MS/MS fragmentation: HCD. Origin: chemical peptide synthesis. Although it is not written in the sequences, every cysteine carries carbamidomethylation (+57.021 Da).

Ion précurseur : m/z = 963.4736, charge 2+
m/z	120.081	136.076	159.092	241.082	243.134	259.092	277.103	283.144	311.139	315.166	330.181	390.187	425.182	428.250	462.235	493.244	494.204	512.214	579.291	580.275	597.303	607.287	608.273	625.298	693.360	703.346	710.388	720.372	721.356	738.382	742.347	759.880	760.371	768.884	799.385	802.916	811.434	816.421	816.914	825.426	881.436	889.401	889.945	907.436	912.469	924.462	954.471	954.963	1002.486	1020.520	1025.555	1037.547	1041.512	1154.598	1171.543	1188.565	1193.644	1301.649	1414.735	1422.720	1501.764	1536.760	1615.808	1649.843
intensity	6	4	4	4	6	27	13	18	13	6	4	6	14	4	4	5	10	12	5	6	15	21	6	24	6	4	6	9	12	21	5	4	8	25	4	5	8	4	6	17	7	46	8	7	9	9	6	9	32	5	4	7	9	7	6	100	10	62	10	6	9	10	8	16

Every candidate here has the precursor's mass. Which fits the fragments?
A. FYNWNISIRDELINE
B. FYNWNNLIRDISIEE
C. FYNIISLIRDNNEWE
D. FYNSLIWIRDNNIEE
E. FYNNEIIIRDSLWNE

D fits best.

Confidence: firm
Peak annotations: [(120.081, "Imm-F"), (136.076, "Imm-Y"), (159.092, "Imm-W"), (243.134, "int. IE"), (259.092, "y2-H2O"), (277.103, "y2"), (283.144, "a2"), (311.139, "b2"), (315.166, "int. NSL"), (390.187, "y3"), (425.182, "b3"), (428.250, "int. NSLI"), (494.204, "b4-H2O"), (512.214, "b4"), (597.303, "a5"), (607.287, "b5-H2O"), (608.273, "b5-NH3"), (625.298, "b5"), (703.346, "b11-NH3++"), (710.388, "a6"), (720.372, "b6-H2O"), (721.356, "b6-NH3"), (738.382, "b6"), (759.880, "b12-H2O++"), (760.371, "b12-NH3++"), (768.884, "b12++"), (816.421, "b13-H2O++"), (816.914, "b13-NH3++"), (825.426, "b13++"), (881.436, "b14-NH3++"), (889.401, "y7"), (889.945, "b14++"), (907.436, "b7-NH3"), (924.462, "b7"), (954.471, "prec-H2O++"), (954.963, "prec-NH3++"), (1002.486, "y8"), (1020.520, "b8-NH3"), (1037.547, "b8"), (1171.543, "y9-NH3"), (1188.565, "y9"), (1193.644, "b9"), (1301.649, "y10"), (1414.735, "y11"), (1422.720, "b11"), (1501.764, "y12"), (1536.760, "b12"), (1615.808, "y13"), (1649.843, "b13")]